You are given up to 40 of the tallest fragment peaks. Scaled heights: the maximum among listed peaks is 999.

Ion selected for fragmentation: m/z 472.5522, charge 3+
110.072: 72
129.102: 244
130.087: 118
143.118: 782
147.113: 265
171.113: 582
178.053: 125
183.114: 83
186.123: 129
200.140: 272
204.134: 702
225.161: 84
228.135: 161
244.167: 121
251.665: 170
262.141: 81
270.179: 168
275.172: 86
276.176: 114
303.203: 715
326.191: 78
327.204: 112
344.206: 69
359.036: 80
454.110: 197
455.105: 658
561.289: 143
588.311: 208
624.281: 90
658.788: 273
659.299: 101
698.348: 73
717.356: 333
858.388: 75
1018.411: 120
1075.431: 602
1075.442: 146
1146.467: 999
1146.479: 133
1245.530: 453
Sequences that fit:
  VAVAGC(+57.02)C(+57.02)HGELDK	high, 99%
Elemental formula: C57H94N18O20S2
Calculated monoisotopic mass: 1414.6333 Da
Precursor mass error: +1.0 ppm
Matched intensity: 52%
Bond coverage: 10 of 12
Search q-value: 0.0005
Protein match: Lariat debranching enzyme (DBR1, Q9UK59)
Protein positions: 3-15
Taxon: Homo sapiens
Observed mass: 1414.635 Da
Matched peaks:
110.072: 72 "imm. H"
129.102: 244 "y1-H2O"
130.087: 118 "y1-NH3"
143.118: 782 "a2"
147.113: 265 "y1"
171.113: 582 "b2"
178.053: 125 "none"
183.114: 83 "none"
186.123: 129 "none"
200.140: 272 "none"
204.134: 702 "none"
225.161: 84 "none"
228.135: 161 "internal VAG"
244.167: 121 "none"
251.665: 170 "none"
262.141: 81 "y2"
270.179: 168 "b3"
275.172: 86 "none"
276.176: 114 "none"
303.203: 715 "none"
326.191: 78 "none"
327.204: 112 "none"
344.206: 69 "none"
359.036: 80 "none"
454.110: 197 "none"
455.105: 658 "none"
561.289: 143 "y5"
588.311: 208 "none"
624.281: 90 "none"
658.788: 273 "y12^2"
659.299: 101 "none"
698.348: 73 "y6"
717.356: 333 "none"
858.388: 75 "y7"
1018.411: 120 "y8"
1075.431: 602 "y9"
1075.442: 146 "none"
1146.467: 999 "y10"
1146.479: 133 "none"
1245.530: 453 "y11"

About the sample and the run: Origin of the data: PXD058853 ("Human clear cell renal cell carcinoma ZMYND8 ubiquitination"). The sample was sourced from Homo sapiens. The sample: strain: HEK293T; material: cell lysate immunoprecipitate; genotype: overexpression of tagged ZMYND8, ubiquitin and SPOP. Digestion: trypsin. Measured on LTQ Orbitrap Elite. The peak lists were processed by MaxQuant, which moves fragments of known charge to their 1+ m/z.